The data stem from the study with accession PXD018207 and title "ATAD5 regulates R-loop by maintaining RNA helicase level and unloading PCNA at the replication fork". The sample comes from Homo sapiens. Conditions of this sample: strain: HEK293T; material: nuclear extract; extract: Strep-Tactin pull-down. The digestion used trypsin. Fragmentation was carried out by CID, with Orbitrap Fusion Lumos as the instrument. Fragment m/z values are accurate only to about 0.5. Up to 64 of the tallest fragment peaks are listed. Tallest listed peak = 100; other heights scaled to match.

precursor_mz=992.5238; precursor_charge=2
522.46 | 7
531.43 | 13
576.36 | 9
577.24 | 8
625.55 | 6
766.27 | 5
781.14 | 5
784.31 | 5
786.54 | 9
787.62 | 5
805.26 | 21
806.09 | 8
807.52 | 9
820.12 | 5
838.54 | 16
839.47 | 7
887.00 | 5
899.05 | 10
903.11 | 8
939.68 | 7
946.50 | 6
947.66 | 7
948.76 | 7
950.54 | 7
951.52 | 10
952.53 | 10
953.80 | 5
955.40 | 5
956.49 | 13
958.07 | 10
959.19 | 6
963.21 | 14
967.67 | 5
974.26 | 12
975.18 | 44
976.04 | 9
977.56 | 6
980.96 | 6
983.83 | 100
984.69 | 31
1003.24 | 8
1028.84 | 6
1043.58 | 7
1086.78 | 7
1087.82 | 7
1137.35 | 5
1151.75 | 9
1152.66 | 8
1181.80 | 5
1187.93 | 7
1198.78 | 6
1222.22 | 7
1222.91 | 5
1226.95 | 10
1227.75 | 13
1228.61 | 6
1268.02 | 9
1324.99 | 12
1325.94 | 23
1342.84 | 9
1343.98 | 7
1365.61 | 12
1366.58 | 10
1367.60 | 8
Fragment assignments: y6 786.54 | y8 +LE 1028.84 | y11 +NAE 1342.84 | y13 2+ +RD 807.52 | b8 956.49 | b10 +LE 1198.78 | p-H2O 2+ 983.83 | y6 M+1 787.62 | y11 M+1 1343.98
Call: QLERDNAELEKLIQER (prob. 90%)
Elemental formula: C83H142N26O30 | Theoretical neutral mass: 1983.0385 Da | Precursor error: -2.8 ppm | Backbone bonds with an ion: 4 of 15 | Protein match: Keratin, type I cuticular Ha4 (KRT34, O76011) | Location: 76-91 | Taxon: Homo sapiens